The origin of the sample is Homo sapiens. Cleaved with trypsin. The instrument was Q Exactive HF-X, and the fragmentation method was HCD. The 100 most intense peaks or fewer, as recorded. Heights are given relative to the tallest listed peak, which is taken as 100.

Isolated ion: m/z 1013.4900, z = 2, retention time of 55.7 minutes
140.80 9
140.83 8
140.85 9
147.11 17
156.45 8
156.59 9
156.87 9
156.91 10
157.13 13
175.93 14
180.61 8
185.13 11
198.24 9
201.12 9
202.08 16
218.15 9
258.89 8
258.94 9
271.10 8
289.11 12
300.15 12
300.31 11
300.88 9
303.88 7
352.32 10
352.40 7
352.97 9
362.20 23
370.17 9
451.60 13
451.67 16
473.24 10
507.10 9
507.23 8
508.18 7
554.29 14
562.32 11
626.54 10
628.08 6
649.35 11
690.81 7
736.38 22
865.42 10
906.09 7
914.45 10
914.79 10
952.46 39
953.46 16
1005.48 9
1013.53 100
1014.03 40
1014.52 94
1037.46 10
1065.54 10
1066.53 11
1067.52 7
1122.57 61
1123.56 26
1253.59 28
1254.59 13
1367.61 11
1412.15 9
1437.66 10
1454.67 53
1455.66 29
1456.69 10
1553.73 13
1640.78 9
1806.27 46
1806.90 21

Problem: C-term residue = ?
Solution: K, lysine.

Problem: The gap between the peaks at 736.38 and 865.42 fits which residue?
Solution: The step is 129.04; glutamate (E) has residue mass 129.04 and matches it.

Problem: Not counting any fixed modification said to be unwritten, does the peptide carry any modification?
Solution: No, none.

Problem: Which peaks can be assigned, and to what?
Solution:
y1: 147.11
y2: 218.15
y4: 362.20
y6: 562.32
y7: 649.35
y8: 736.38
y9: 865.42
y10: 952.46
y11: 1065.54
y12: 1122.57
y13: 1253.59
y15: 1454.67
y16: 1553.73
y17: 1640.78
b2: 185.13
b5: 473.24
y2-NH3: 201.12
y15-NH3: 1437.66
b6-H2O: 554.29
a2: 157.13
int SN: 202.08
int SNS-H2O: 271.10
int SNS: 289.11
y10 iso1: 953.46
y11 iso1: 1066.53
y13 iso1: 1254.59

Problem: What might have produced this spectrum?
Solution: ALSNSVSNMGLSESSSLGSAK
Confidence: 99%

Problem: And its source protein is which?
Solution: Forkhead box protein O3 (FOXO3, O43524), residues 549 to 569.

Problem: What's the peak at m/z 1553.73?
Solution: The identity of the m/z 1553.73 peak is y16: the last 16 residues (VSNMGLSESSSLGSAK), charge 1+.

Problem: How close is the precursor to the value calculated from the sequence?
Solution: The calculated value is m/z 1013.4915, and the resulting error is -1.5 ppm.